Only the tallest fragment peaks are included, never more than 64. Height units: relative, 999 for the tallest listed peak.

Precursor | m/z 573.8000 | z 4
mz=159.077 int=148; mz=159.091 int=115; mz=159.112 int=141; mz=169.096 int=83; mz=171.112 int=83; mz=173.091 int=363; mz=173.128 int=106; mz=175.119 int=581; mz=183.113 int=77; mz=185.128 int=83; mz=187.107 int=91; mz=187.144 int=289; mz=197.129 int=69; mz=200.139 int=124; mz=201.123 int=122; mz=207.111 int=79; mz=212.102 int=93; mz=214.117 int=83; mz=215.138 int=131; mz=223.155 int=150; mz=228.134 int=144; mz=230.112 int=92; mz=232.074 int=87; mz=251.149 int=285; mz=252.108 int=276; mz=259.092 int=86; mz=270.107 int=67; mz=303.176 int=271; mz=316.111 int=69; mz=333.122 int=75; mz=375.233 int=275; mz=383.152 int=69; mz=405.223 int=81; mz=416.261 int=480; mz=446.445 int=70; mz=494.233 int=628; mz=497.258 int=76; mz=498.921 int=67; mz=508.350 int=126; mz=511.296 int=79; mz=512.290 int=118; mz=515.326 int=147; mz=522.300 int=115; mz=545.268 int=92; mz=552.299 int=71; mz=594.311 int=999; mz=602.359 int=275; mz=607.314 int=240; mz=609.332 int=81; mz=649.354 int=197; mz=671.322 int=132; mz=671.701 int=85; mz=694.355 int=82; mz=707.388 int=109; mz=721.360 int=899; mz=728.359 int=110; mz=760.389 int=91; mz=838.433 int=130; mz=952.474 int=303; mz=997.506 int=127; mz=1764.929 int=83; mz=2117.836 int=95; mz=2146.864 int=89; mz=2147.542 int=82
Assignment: HLQDINIATPVHNMLPGHQR as its M+1 isotope
Est. probability: 0.90
Modifications: none
Theoretical neutral mass: 2290.1753 Da
Intensity explained: 54%
Organism: Homo sapiens
Measured neutral mass: 2291.171 Da (M+1 peak)
Order taken from the database: H1-L2, Q3-D4, I7-P10, G17-H18
Interpreted peaks: 173.091 -> internal AT; 175.119 -> y1; 185.128 -> internal IA; 197.129 -> internal PV; 200.139 -> internal IN-CO; 223.155 -> a2; 228.134 -> internal IN; 251.149 -> b2; 252.108 -> internal HN; 303.176 -> y2; 405.223 -> internal LPGH; 494.233 -> b4; 497.258 -> y4; 545.268 -> y9++; 552.299 -> b10++; 594.311 -> y5; 607.314 -> b5; 707.388 -> y6; 721.360 -> b6; 838.433 -> y7; 952.474 -> y8

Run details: Sample source (organism): Homo sapiens. The sample: material: cultured cells; fraction: HILIC fraction 13. enzyme=trypsin. Fragmentation = HCD.